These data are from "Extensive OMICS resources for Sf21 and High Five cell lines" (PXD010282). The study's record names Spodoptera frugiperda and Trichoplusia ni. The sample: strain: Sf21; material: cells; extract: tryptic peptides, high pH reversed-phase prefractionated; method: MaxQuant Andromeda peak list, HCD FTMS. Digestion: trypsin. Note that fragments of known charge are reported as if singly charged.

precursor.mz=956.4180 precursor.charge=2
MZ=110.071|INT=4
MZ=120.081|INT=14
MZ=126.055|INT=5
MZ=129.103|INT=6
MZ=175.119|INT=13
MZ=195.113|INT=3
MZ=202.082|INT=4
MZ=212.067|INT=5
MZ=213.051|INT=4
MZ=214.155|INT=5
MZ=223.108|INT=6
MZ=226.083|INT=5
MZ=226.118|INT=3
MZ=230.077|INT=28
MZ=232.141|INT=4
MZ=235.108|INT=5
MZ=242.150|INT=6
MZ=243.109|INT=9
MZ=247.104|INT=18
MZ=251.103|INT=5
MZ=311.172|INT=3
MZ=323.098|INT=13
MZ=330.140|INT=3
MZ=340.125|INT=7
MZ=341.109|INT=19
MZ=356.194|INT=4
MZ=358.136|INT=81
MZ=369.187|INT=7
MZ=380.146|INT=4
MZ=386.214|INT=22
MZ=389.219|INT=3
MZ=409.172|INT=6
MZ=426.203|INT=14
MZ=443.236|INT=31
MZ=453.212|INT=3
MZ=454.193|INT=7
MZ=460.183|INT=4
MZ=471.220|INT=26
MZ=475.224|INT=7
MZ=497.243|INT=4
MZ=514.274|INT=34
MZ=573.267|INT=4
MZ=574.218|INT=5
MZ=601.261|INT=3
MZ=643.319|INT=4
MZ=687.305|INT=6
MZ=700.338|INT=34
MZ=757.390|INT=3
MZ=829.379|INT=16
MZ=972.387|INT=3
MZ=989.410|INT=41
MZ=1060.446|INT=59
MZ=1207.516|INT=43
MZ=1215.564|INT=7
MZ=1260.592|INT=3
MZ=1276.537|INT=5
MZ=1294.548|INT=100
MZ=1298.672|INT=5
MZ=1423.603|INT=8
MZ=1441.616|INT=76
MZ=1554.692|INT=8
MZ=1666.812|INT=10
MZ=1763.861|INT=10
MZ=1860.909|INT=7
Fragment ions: y1 (175.119) | y2 (232.141) | y4 (386.214) | y5 (443.236) | y6 (514.274) | y7 (643.319) | y8 (700.338) | y9 (829.379) | y10 (989.410) | y11 (1060.446) | y12 (1207.516) | y13 (1294.548) | y14 (1441.616) | y15 (1554.692) | b2 (230.077) | b3 (358.136) | b4 (471.220) | y4-NH3 (369.187) | y6-NH3 (497.243) | y10-NH3 (972.387) | y13-H2O (1276.537) | y14-H2O (1423.603) | b2-H2O (212.067) | b2-NH3 (213.051) | b3-H2O (340.125) | b3-NH3 (341.109) | b4-H2O (453.212) | b4-NH3 (454.193) | b5-NH3 (601.261) | b6-H2O (687.305) | a2 (202.082) | a3 (330.140) | QL-CO internal (214.155) | AGP internal (226.118) | FS internal (235.108) | QL internal (242.150) | NQ internal (243.109) | NQL internal (356.194) | QLF internal (389.219) | immonium F (120.081)
Best hit: DNQLFSFAC[Carbamidomethyl]EGEAGPGGR [0.99]
Theoretical neutral mass: 1910.8217 Da; Share of listed intensity explained: 83%; Order taken from the database: D1-N2, P15-G16